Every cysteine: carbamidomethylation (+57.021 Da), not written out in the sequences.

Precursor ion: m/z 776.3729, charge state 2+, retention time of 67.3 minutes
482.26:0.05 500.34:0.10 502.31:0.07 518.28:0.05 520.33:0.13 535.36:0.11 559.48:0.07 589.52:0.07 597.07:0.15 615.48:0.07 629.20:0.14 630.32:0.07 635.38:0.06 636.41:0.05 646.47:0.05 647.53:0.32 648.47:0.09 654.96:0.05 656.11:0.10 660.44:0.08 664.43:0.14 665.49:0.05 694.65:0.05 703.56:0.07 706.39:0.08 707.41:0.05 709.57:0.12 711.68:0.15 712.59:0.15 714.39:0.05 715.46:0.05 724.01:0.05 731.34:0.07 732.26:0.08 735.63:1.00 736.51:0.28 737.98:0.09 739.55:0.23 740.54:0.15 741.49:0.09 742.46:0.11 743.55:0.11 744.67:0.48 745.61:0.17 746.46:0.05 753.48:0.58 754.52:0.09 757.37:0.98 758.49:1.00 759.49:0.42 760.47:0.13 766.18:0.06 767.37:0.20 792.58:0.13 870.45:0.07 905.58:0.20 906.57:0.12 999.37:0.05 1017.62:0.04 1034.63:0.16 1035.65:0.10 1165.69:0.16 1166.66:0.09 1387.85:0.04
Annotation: y4+ (535.36), y5+ +E (664.43), y6+ +Q (792.58), y7+ +L (905.58), y8+ +E (1034.63), y9+ +M (1165.69), b6+ (760.47), y5-H2O+ (646.47), b4-H2O+ (500.34), b6-H2O+ (742.46), b7-H2O+ (870.45), b11-H2O+ (1387.85), y10++ or b5+ (647.53), prec-H2O++ (767.37), y5+ 13C (665.49), y7+ 13C (906.57), y8+ 13C (1035.65), y9+ 13C (1166.66)
Proposed sequence: EEKMELQEM(+15.99)QLK - about even, 50% / EEKMEIQEM(+15.99)QLK - about even, 50%
Leucine and isoleucine cannot be told apart here.

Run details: Source species: Homo sapiens. The study compares the proteome of ruptured (ulcerated) regions of human carotid atherosclerotic plaques with stable plaque tissue from the same specimens, using the PROTOMAP approach. 100 µg protein extract separated on 10% SDS-PAGE; each lane cut into 22 bands, in-gel trypsin digestion; label-free LC-MS/MS on LTQ or LTQ Orbitrap Velos. The sample: material: carotid atherosclerotic plaque tissue; clinical group: carotid atherosclerosis; method: SDS-PAGE in-gel tryptic digest, label-free LC-MS/MS; fraction: gel band 14. Digest: trypsin. Fragmentation type: CID. Fragment masses are of low resolution, good to about 0.5 m/z.